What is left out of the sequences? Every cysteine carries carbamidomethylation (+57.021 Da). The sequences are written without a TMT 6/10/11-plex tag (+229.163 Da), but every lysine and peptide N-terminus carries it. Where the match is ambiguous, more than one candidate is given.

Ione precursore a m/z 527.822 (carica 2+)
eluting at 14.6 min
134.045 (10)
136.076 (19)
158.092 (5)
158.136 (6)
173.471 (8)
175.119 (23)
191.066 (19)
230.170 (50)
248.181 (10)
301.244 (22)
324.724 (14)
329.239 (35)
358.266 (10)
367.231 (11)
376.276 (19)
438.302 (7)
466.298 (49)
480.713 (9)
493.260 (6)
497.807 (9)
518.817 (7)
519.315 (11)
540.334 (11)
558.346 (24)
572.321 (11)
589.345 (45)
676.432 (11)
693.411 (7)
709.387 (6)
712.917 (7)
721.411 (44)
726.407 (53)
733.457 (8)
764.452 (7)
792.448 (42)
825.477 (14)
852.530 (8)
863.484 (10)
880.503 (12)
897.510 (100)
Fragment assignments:
158.092 → y1-NH3
175.119 → y1
230.170 → cleaved tag
301.244 → a1
329.239 → b1
367.231 → b5²⁺
438.302 → a2
466.298 → b2
518.817 → precursor-H2O²⁺
572.321 → y5-NH3
589.345 → y5
676.432 → b4
726.407 → y6
733.457 → b5
Candidate sequences:
#1 VHPLGFR: fairly confident, 95%
Mods: only the fixed ones | Chemical formula: C47[13C]4H80N13[15N]O10 | Matched intensity: 43% | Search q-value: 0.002 | Protein match: Small ribosomal subunit protein uS3c (rps3, Q08365) | Protein positions: 5-11 | Neutral mass: 1053.629 Da | Stretches of unproven order: P3-L4

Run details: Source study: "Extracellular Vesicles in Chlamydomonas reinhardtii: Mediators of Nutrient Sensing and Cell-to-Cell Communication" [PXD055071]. Origin (species): Chlamydomonas reinhardtii. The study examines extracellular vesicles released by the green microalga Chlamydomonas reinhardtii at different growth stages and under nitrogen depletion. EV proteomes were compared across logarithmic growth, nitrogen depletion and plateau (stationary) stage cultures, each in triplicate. The sample: material: extracellular vesicles from culture medium. Digest: trypsin. Setup: Orbitrap Fusion, HCD.